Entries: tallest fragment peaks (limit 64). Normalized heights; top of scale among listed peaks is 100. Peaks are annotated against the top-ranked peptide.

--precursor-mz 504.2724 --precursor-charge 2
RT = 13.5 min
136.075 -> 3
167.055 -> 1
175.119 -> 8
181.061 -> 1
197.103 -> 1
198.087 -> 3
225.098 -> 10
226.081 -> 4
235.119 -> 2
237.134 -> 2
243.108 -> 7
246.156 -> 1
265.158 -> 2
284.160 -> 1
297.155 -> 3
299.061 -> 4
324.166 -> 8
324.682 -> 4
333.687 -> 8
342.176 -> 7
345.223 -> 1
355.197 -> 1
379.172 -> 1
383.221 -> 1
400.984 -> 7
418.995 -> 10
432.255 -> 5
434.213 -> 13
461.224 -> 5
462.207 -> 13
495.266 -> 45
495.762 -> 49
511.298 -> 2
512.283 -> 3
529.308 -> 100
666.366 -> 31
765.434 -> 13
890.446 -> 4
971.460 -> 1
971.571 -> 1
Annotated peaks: 175.12 is y1+ | 246.16 is y2+ | 345.22 is y3+ | 432.26 is y4+ | 529.31 is y5+ | 265.16 is y5++ | 666.37 is y6+ | 333.69 is y6++ | 765.43 is y7+ | 383.22 is y7++ | 243.11 is b2+ | 342.18 is b3+ | 511.30 is y5-H2O+ | 512.28 is y5-NH3+ | 324.68 is y6-H2O++ | 225.10 is b2-H2O+ | 226.08 is b2-NH3+ | 324.17 is b3-H2O+ | 461.22 is b4-H2O+ | 462.21 is b4-NH3+ | 495.27 is p-H2O++ | 495.76 is p-NH3++ | 235.12 is int(HP) | 237.13 is int(VH) | 284.16 is int(PSV) | 355.20 is int(PSVA)
First choice: QNVHPSVAR 0.99
Modifications: none
Elemental formula: C42H70N16O13
Matched intensity: 86%
Bonds covered: 7 of 8
From protein: Uncharacterized protein (SS50377_16848, V6LFZ6)
Residues: 825-833
Species: Spironucleus salmonicida
Order not shown by the fragments: Q1-N2

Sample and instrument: The sample originates from Spironucleus salmonicida. Sample conditions: extract: native anti-HA co-immunoprecipitation eluate. The protein sample was treated with trypsin for digestion. Instrument = Orbitrap Fusion Lumos.